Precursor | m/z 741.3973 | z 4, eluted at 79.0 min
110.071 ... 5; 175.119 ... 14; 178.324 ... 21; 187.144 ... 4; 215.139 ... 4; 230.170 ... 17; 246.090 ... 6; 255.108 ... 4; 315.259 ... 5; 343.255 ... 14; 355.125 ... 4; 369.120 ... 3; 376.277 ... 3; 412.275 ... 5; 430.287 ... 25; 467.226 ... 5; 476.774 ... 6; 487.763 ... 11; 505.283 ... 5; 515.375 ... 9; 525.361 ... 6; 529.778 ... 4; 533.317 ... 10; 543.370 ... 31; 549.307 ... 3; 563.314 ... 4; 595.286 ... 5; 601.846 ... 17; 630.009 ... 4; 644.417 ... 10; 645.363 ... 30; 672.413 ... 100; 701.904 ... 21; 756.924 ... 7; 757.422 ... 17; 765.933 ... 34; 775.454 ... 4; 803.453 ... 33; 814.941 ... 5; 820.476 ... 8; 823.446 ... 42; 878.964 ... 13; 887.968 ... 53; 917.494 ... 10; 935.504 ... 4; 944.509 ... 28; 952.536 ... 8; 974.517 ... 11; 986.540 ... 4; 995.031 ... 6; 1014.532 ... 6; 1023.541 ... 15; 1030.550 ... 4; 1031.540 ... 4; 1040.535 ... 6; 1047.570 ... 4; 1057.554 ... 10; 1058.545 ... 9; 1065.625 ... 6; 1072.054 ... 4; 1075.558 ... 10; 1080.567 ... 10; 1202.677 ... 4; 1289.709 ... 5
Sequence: (tmt)-ISIEMNGTLEDQLSHLK(tmt)QYER
Assignment confidence: near certain
Modified residues: a TMT 6/10/11-plex tag on the N-terminus and a TMT 6/10/11-plex tag on K17 | Elemental formula: C123[13C]8H214N32[15N]2O41S | Calculated mass: 2961.5636 Da | Precursor error: -1.2 ppm | Bonds covered: 19 of 20 | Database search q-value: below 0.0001 | Species: Homo sapiens | Observed mass: 2961.560 Da
Fragment matches: y1 = 175.119 | y3 = 467.226 | y4 = 595.286 | y5 = 952.536 | y5^2 = 476.774 | y6 = 1065.625 | y6^2 = 533.317 | y7 = 1202.677 | y7^2 = 601.846 | y8 = 1289.709 | y8^2 = 645.363 | y9^2 = 701.904 | y10^2 = 765.933 | y11^2 = 823.446 | y12^2 = 887.968 | y13^2 = 944.509 | y13^3 = 630.009 | y14^2 = 995.031 | y15^2 = 1023.541 | y16^2 = 1080.567 | b1 = 343.255 | b2 = 430.287 | b3 = 543.370 | b4 = 672.413 | b5 = 803.453 | b6 = 917.494 | b7 = 974.517 | b8 = 1075.558 | y10-18^2 = 756.924 | y10-17^2 = 757.422 | y11-17^2 = 814.941 | y12-18^2 = 878.964 | y15-18^2 = 1014.532 | y16-17^2 = 1072.054 | b2-18 = 412.275 | b3-18 = 525.361 | b8-18 = 1057.554 | b8-17 = 1058.545 | a1 = 315.259 | a3 = 515.375 | a4 = 644.417 | a5 = 775.454 | a8 = 1047.570 | internal TL-28 = 187.144 | internal TL = 215.139 | internal MN = 246.090 | imm. H = 110.071 | intact tag = 230.170

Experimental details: Source species: Homo sapiens. Experimental condition: material: cultured cells. Enzyme used for proteolysis: trypsin. The peptide ions were fragmented by HCD; the mass spectrometer was Orbitrap Fusion Lumos.